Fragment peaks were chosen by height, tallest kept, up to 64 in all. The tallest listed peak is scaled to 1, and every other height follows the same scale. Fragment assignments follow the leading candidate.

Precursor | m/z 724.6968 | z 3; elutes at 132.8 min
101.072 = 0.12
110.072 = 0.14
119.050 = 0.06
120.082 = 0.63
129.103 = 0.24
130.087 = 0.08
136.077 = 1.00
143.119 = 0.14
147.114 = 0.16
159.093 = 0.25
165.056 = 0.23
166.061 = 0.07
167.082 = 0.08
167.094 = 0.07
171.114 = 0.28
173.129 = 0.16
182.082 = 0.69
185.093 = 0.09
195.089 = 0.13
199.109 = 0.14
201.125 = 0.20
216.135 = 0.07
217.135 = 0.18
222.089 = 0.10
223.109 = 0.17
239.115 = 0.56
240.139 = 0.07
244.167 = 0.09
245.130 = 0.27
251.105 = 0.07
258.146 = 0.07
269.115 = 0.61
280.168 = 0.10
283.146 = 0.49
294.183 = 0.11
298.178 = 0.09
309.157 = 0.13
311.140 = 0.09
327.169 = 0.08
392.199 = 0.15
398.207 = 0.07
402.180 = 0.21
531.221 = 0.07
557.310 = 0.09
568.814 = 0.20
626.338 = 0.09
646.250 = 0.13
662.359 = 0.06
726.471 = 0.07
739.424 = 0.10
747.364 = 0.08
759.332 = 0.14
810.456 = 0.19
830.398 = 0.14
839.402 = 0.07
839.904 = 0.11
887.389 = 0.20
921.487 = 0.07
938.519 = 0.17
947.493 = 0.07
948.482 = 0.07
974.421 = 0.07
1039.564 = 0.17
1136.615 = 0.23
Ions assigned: 182.082 = y1+ +Y, 269.115 = y2+ +S, 239.115 = b2+ +TH, 402.180 = b3+ +Y, 531.221 = b4+ +E, 646.250 = b5+ +D, 759.332 = b6+ +L, 887.389 = b7+ +Q, 974.421 = b8+ +S, 747.364 = b12++, 839.402 = b14++ +PS, 251.105 = y2-H2O+, 830.398 = b14-H2O++, 167.082 = internal PS-H2O, 173.129 = internal SL-CO, 185.093 = internal PS, 201.125 = internal SL, 216.135 = internal SK, 217.135 = internal PF-CO, 245.130 = internal PF, 280.168 = internal PSL-H2O, 298.178 = internal PSL, 392.199 = internal PFF, 101.072 = immonium Q, 110.072 = immonium H, 120.082 = immonium F, 136.077 = immonium Y, 839.904 = b14++ iso1
Interpretation: THYEDLQSKPFFPSLLSY
How sure: 99%
Modified residues: none
Theoretical neutral mass: 2171.0575 Da
Error: +5.1 ppm
Taxon: Candida albicans
Measured neutral mass: 2171.069 Da
Cleavage: one end was not made by the enzyme
Residues whose order the peaks leave open: T1-H2, K9-F12, P13-S14

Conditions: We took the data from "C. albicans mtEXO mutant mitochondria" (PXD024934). The specimen is from Candida albicans. Sample details: material: isolated mitochondria; extract: FASP trypsin digest. Proteins were digested with trypsin. Fragmentation was carried out by HCD, with LTQ Orbitrap Elite as the instrument.